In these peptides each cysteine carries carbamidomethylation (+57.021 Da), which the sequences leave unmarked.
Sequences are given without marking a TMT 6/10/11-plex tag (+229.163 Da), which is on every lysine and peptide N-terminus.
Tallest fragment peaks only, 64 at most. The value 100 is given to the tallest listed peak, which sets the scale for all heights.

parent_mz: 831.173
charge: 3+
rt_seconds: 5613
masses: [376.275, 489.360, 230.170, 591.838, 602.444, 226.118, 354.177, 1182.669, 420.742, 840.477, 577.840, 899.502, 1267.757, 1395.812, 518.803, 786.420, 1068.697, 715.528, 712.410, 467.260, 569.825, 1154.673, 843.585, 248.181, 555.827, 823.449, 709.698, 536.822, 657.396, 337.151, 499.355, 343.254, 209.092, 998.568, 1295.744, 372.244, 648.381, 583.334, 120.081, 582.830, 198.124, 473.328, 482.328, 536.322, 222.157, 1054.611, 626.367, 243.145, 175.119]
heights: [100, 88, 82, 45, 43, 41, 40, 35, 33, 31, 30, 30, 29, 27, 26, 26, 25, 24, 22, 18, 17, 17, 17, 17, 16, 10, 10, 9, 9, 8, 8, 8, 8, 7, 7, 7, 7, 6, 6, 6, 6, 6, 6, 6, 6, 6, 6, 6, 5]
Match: LRPEDITQIQPQQLLLK
Chance of being right: 99%
Not ruled out: none
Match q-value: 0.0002
Protein: Integrin beta-1 (Itgb1, P09055)
Annotated peaks: 376.275 [y1]; 489.360 [y2]; 602.444 [y3]; 715.528 [y4]; 843.585 [y5]; 1068.697 [y7]; 343.254 [b1]; 499.355 [b2]; 840.477 [b5]; 420.742 [b5^2+]; 1054.611 [b7]; 1182.669 [b8]; 591.838 [b8^2+]; 1295.744 [b9]; 648.381 [b9^2+]; 712.410 [b10^2+]; 482.328 [b2-NH3]; 823.449 [b5-NH3]; 518.803 [b7-H2O^2+]; 582.830 [b8-H2O^2+]; 1154.673 [a8]; 1267.757 [a9]; 198.124 [internal QP-CO]; 226.118 [internal QP]; 354.177 [internal QPQ]; 467.260 [internal QIQP]; 230.170 [tag ion]; 583.334 [b8-H2O^2+ M+1]

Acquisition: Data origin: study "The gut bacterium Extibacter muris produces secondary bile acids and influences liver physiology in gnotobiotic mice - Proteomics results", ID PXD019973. Material from Mus musculus was analysed. Protease for the digest: trypsin. MS/MS acquired on Q Exactive HF.